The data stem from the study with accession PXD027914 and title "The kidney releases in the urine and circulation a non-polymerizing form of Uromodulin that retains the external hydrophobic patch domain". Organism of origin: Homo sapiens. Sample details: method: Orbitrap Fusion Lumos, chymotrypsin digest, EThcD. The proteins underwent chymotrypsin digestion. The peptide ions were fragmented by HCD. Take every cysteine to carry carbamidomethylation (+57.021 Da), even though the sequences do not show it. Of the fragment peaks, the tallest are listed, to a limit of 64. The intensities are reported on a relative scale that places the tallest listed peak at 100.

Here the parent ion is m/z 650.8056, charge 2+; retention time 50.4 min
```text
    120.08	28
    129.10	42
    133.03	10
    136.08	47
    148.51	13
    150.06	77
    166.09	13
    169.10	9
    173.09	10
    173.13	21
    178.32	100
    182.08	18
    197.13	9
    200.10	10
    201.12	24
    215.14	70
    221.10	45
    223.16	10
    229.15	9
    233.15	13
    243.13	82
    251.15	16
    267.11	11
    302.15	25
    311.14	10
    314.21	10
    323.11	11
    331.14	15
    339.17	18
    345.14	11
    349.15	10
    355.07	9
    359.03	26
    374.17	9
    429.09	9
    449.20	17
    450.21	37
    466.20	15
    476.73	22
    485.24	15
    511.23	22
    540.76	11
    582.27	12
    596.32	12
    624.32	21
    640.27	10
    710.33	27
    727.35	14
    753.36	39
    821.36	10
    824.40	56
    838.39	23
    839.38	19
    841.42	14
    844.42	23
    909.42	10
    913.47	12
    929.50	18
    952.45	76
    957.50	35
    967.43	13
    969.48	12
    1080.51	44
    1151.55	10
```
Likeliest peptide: LEMIHEAQQAM (high, 98%)
PTMs: none | Chemical formula: C54H89N15O18S2 | Monoisotopic mass: 1299.5951 Da | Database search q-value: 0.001 | Organism: Homo sapiens | Termini: one end was not made by the enzyme
Identified fragments:
150.06: y1
221.10: y2
349.15: y3
243.13: b2
374.17: b3
624.32: b5
753.36: b6
824.40: b7
952.45: b8
476.73: b8++
1080.51: b9
540.76: b9++
1151.55: b10
331.14: y3-H2O
909.42: y8-H2O
215.14: a2
596.32: a5
466.20: internal-HEAQ
511.23: internal-EMIH